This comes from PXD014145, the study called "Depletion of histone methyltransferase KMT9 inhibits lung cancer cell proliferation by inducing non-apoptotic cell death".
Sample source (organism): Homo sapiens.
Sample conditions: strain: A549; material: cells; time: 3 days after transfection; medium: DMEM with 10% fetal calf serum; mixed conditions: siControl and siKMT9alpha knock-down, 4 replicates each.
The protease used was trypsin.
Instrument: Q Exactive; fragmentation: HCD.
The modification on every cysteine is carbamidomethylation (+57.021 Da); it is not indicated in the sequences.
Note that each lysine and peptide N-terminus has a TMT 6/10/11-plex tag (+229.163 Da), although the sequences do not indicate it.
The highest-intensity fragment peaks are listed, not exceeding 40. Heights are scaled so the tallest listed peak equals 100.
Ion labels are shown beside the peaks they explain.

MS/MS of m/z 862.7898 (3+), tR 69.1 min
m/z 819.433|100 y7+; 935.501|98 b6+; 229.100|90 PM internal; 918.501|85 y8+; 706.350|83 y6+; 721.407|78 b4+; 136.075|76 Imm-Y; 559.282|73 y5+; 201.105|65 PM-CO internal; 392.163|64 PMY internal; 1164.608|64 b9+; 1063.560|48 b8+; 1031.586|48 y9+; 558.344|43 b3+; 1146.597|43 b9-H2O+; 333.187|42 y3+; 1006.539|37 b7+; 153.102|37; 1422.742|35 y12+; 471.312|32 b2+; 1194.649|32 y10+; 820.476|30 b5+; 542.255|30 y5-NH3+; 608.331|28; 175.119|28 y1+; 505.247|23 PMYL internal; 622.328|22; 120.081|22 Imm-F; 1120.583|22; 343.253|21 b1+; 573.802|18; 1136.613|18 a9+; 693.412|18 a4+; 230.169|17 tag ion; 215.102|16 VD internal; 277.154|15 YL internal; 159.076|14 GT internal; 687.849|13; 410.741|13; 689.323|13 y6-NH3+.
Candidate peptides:
  LQSYVDAGTPMYLVIFPEGTR (confidence 0.99)
Mods: only the fixed ones
Precursor error: +2.8 ppm
Share of listed intensity explained: 91%
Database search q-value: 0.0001
Protein's organism: Homo sapiens
Observed mass: 2585.348 Da
Order not fixed by the main ion series: P10-M11, P17-E18, G19-T20